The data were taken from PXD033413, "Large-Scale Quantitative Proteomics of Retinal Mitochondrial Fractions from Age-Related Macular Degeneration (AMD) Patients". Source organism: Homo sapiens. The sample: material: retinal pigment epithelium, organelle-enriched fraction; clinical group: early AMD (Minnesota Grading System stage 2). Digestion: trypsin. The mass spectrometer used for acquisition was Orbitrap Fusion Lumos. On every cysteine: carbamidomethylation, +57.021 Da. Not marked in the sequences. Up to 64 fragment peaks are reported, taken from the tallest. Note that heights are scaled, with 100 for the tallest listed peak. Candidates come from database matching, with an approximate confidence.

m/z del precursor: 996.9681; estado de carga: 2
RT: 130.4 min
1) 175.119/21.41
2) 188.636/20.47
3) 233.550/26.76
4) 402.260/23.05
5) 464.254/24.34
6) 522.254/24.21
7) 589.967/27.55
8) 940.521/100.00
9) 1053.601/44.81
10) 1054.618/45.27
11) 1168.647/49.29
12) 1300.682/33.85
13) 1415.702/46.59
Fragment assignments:
  175.119 y1 +R
  940.521 y8
  1053.601 y9 +L
  1168.647 y10 +D
Best candidate: GTPFCMMDLPAQEIINR
Assignment confidence: 0.90
Intensity explained: 44% | Bonds covered: 4 of 16 | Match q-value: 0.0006 | Taxon: Homo sapiens | Residues the ladder does not order: G1-M7, P10-N16